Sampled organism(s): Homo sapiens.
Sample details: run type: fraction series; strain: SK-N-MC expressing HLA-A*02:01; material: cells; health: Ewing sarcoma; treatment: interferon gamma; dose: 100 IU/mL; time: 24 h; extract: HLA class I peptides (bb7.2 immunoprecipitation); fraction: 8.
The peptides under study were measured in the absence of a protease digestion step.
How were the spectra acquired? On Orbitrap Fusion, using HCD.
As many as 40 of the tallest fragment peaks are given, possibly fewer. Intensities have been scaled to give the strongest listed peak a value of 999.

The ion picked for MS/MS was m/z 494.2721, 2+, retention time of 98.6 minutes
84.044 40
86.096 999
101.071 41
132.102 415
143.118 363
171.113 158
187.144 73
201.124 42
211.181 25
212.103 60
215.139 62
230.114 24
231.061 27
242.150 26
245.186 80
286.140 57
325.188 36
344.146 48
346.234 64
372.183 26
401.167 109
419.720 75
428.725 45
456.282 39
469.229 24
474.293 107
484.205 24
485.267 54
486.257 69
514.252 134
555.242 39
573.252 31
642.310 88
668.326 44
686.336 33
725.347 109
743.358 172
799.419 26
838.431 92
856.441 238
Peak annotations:
ion	m/z
Q-NH3 immonium	84.044
L/I immonium	86.096
Q immonium	101.071
y1+	132.102
a2+	143.118
b2+	171.113
internal-TL-CO	187.144
internal-QT-H2O	212.103
internal-TL	215.139
internal-QT	230.114
internal-DD	231.061
internal-IQ	242.150
y2+	245.186
b3+	286.140
internal-LDD	344.146
y3+	346.234
b4+	401.167
y4-H2O+	456.282
y4+	474.293
parent-H2O++	485.267
a5+	486.257
b5+	514.252
b6+	642.310
b7-H2O+	725.347
b7+	743.358
y7-H2O+	799.419
b8-H2O+	838.431
b8+	856.441
Plausible peptides:
  GLDDIQTLI 99%
Mods: none | Precursor mass error: +1.2 ppm | Explained intensity: 89% | Bonds covered: 7 of 8 | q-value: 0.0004 | From protein: tRNA (guanine(27)-N(2))-dimethyltransferase (TRMT1L, Q7Z2T5) | Protein's organism: Homo sapiens | Measured neutral mass: 986.530 Da